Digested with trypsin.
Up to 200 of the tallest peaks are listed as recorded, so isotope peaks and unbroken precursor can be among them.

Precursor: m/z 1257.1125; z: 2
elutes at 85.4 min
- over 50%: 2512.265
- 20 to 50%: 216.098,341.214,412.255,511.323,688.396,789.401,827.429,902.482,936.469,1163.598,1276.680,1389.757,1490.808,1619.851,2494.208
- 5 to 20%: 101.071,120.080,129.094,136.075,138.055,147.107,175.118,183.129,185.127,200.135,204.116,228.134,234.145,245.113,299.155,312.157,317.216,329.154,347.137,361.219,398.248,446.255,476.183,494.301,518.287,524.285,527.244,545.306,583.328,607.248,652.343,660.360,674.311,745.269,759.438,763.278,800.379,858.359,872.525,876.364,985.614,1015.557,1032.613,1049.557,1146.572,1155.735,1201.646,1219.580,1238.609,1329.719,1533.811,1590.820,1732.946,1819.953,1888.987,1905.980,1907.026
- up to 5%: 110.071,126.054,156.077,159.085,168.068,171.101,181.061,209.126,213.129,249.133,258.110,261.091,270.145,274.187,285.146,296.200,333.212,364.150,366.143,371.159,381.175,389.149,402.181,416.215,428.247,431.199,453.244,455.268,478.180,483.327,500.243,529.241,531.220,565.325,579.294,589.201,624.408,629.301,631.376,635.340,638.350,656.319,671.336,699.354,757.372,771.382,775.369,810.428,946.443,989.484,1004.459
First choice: MSQMESSIETIINIFHQYSVR, probability 0.99
Mods: none
Mass error: +0.6 ppm
Intensity explained: 36%
Observed mass: 2512.210 Da
Order not shown by the fragments: M1-Q3
Matched peaks:
175.118	y1
274.187	y2
361.219	y3
524.285	y4
652.343	y5
789.401	y6
936.469	y7
1049.557	y8
1163.598	y9
1276.680	y10
1389.757	y11
1490.808	y12
1619.851	y13
810.428	y13^2
1732.946	y14
1819.953	y15
1907.026	y16
347.137	b3
478.180	b4
771.382	y6-H2O
1146.572	y9-NH3
1888.987	y16-H2O
589.201	b5-H2O
763.278	b7-H2O
876.364	b8-H2O
389.149	int. QME
476.183	int. SQME
101.071	imm(Q)
110.071	imm(H)
120.080	imm(F)
136.075	imm(Y)